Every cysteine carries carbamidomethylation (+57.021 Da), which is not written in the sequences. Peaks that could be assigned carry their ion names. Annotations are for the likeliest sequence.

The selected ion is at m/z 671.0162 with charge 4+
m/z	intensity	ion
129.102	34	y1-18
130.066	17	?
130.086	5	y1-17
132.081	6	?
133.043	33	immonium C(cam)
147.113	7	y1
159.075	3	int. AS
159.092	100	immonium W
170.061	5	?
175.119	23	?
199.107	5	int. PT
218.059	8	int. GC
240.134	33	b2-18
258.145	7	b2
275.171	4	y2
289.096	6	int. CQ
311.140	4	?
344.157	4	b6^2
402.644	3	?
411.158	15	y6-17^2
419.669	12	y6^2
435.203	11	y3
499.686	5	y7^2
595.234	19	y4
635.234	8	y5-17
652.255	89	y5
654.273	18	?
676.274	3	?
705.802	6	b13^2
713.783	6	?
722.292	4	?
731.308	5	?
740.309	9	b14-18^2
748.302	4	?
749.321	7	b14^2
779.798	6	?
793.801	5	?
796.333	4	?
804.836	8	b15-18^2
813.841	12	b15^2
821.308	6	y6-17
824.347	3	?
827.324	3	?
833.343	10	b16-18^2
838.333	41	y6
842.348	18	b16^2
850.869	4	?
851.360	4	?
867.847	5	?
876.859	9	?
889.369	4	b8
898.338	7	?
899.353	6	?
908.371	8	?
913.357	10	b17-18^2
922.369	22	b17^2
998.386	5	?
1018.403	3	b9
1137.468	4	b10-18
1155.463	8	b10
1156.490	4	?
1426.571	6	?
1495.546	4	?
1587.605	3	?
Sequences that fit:
1. EKPTCASDEHPTGSEGCWGCCQK, 0.99
Molecular formula: C106H161N33O41S4; Error: -2.0 ppm; Matched intensity: 76%; Cleavages seen: 15 of 22; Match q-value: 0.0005; Taxon: Aspergillus oryzae; Observed mass: 2680.036 Da; Specificity: one end was not made by the enzyme; Order taken from the database: E1-K2, P3-A6, S7-D8, P11-G13

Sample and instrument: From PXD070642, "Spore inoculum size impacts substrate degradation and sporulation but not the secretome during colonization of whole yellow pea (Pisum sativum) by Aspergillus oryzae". Species listed for the study: Lathyrus oleraceus and Aspergillus oryzae RIB40. The study asks how spore inoculum size affects solid-state fermentation of whole yellow pea by Aspergillus oryzae, grown for 7 days. Aqueous extracts of colonized peas from different inoculum sizes were compared by secretome proteomics, alongside enzyme assays, colonization, biomass loss and sporulation. Sample conditions: material: aqueous extract of colonized pea; time: 7 days; medium: whole yellow pea (solid-state fermentation). The protein sample was treated with trypsin for digestion. The experiment used Orbitrap Exploris 480 as its mass spectrometer.